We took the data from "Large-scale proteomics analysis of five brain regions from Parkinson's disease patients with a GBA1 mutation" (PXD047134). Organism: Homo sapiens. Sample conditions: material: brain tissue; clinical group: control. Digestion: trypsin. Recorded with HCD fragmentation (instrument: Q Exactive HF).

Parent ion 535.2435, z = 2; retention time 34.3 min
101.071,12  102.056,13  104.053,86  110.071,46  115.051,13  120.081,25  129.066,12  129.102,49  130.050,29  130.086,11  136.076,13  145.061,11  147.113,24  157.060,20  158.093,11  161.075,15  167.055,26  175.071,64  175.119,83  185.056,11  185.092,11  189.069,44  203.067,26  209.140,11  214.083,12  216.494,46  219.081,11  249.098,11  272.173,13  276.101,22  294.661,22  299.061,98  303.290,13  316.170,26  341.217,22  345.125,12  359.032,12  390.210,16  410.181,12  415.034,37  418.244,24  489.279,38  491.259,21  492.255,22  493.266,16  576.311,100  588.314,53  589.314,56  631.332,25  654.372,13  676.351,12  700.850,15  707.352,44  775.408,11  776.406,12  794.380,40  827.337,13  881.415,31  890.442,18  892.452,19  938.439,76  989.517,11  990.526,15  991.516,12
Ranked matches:
* MGSSMSAATAR (99%)
Mods: none | Molecular formula: C40H72N14O16S2 | Calculated monoisotopic mass: 1068.4692 Da | Precursor error: +3.0 ppm | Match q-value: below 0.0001 | Protein match: Serine/threonine-protein kinase 32C (STK32C, Q86UX6) | Measured neutral mass: 1068.472 Da
Peak assignments:
101.071,12[?]  102.056,13[?]  104.053,86[M immonium]  110.071,46[?]  115.051,13[?]  120.081,25[?]  129.066,12[?]  129.102,49[?]  130.050,29[?]  130.086,11[?]  136.076,13[?]  145.061,11[?]  147.113,24[?]  157.060,20[?]  158.093,11[y1-NH3+]  161.075,15[a2+]  167.055,26[?]  175.071,64[?]  175.119,83[y1+]  185.056,11[?]  185.092,11[?]  189.069,44[b2+]  203.067,26[?]  209.140,11[?]  214.083,12[?]  216.494,46[?]  219.081,11[?]  249.098,11[?]  272.173,13[?]  276.101,22[b3+]  294.661,22[?]  299.061,98[?]  303.290,13[?]  316.170,26[?]  341.217,22[?]  345.125,12[b4-H2O+]  359.032,12[?]  390.210,16[?]  410.181,12[?]  415.034,37[?]  418.244,24[y4+]  489.279,38[y5+]  491.259,21[?]  492.255,22[?]  493.266,16[?]  576.311,100[y6+]  588.314,53[?]  589.314,56[?]  631.332,25[?]  654.372,13[?]  676.351,12[?]  700.850,15[?]  707.352,44[y7+]  775.408,11[?]  776.406,12[?]  794.380,40[y8+]  827.337,13[?]  881.415,31[y9+]  890.442,18[?]  892.452,19[?]  938.439,76[y10+]  989.517,11[?]  990.526,15[?]  991.516,12[?]